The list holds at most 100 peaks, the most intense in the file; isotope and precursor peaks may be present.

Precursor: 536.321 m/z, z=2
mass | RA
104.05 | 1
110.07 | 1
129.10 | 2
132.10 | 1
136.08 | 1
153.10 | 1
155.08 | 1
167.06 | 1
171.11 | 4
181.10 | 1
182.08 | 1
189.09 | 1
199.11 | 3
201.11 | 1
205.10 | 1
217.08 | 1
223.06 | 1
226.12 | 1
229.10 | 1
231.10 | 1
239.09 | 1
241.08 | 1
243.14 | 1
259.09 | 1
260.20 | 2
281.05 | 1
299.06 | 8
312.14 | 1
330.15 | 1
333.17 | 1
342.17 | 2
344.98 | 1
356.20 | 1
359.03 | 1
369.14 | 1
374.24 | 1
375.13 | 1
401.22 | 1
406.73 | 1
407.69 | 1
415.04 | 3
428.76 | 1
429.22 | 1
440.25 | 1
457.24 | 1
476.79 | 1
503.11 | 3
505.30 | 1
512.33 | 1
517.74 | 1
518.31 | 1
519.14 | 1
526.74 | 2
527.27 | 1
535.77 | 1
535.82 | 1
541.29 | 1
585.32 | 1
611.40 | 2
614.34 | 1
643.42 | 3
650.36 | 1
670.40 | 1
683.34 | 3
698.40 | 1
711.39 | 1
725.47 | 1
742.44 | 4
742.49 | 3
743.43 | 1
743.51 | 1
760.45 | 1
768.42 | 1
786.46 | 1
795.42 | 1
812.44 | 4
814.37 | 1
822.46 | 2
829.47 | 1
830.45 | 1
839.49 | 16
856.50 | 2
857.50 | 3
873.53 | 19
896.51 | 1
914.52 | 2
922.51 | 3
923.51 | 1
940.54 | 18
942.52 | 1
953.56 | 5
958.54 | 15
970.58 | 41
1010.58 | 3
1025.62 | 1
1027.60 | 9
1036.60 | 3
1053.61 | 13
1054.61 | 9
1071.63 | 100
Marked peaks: 104.05 immonium M | 132.10 y1+ | 171.11 a2+ | 181.10 b2-H2O+ | 199.11 b2+ | 260.20 y2+ | 312.14 b3-H2O+ | 330.15 b3+ | 374.24 y3+ | 401.22 a4+ | 406.73 b7++ | 428.76 y7-NH3++ | 429.22 b4+ | 512.33 internal-RINK | 585.32 b5+ | 643.42 y5+ | 670.40 a6+ | 698.40 b6+ | 711.39 internal-PMVRIN | 725.47 y6-NH3+ | 742.49 y6+ | 795.42 b7-NH3+ | 812.44 b7+ | 856.50 y7-NH3+ | 873.53 y7+ | 940.54 b8+ | 953.56 y8-NH3+ | 970.58 y8+ | 1071.63 parent+
Candidate peptides:
1. TPMVRINKI (confidence 0.99)
Calculated monoisotopic mass: 1070.6270 Da
Explained intensity: 62%
Bond coverage: 8 of 8
Species: Homo sapiens
Measured neutral mass: 1070.627 Da
Residues whose order the peaks leave open: none

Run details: Taxonomy: Homo sapiens. Experimental condition: strain: C8166; material: T cell line cells; treatment: HIV-1 IIIB infection; extract: HLA class I-bound peptides (W6/32 immunoprecipitation). No digest: the peptides were measured without adding a protease. Data acquired on Orbitrap Fusion Lumos.